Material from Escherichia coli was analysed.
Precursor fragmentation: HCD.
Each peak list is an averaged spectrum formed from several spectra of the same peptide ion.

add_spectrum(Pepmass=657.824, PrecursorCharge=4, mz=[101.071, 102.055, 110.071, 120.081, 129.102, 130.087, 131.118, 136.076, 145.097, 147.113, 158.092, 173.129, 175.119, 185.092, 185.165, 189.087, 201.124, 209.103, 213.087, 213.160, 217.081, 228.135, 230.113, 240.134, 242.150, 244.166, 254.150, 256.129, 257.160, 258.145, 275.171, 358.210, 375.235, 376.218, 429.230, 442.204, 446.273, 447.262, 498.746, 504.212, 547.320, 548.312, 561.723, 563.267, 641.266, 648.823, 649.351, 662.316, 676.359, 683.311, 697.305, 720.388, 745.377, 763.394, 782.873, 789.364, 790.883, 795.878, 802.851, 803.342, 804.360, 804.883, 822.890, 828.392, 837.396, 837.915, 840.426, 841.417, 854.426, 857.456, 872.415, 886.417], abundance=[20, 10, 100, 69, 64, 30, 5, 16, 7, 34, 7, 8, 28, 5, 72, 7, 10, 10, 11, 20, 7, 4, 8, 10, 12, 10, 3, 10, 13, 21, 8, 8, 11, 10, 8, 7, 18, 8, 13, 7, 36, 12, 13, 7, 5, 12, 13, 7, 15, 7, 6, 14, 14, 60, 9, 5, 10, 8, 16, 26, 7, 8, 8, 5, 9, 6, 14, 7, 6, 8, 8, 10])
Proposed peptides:
1. VINDNFGIIEGLM[Oxidation]TTVHATTATQK with a potassium ion in place of a proton (+37.956 Da); the site is not settled, probability 90%
From protein: Glyceraldehyde-3-phosphate dehydrogenase A (gapA, P0A9B2)
Residues: 161-184
Protein's organism: Escherichia coli
Fragment ions: 101.071: imm(Q); 102.055: imm(E); 110.071: imm(H); 120.081: imm(F); 129.102: y_1-H2O; 130.087: y_1-NH3; 147.113: y_1; 173.129: int(TV-CO); 185.165: a_2; 201.124: int(TV); 209.103: int(HA); 213.160: b_2; 228.135: int(IN); 230.113: int(TQ); 257.160: y_2-H2O; 258.145: y_2-NH3; 275.171: y_2; 358.210: y_3-H2O; 376.218: y_3; 429.230: y_8++; 447.262: y_4; 548.312: y_5; 649.351: y_6; 720.388: y_7; 840.426: y_8-NH3; 841.417: y_8-NH3 isotope; 857.456: y_8